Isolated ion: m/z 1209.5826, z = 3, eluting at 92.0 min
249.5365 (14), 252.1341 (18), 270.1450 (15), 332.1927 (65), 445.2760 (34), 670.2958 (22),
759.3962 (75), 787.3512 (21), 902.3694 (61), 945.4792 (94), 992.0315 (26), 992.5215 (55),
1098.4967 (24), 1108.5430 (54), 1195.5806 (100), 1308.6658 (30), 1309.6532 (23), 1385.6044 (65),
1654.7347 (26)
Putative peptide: ETEGQLEDPVTGEPATWMTFVISYWGEQIGQK
Probability correct: 90%
Elemental formula: C163H240N38O54S; Theoretical neutral mass: 3625.6923 Da; Share of listed intensity explained: 83%; Bonds covered: 12 of 31; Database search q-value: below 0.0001; Precursor neutral mass: 3625.726 Da
Annotated peaks:
252.13  int. PAT-H2O
270.15  int. PAT
332.19  y3
445.28  y4
759.40  y7
787.35  b7
902.37  b8
945.48  y8
1098.50  b10
1108.54  y9
1195.58  y10
1308.67  y11
1385.60  b13
1654.73  b16

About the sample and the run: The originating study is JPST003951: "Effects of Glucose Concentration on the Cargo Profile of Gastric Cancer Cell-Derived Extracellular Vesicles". Origin (species): Mus musculus. Conditions of this sample: strain: GAN-KP gastric cancer cells; material: extracellular vesicles from conditioned medium. Enzymatic digestion was performed using trypsin. Acquired on Q Exactive.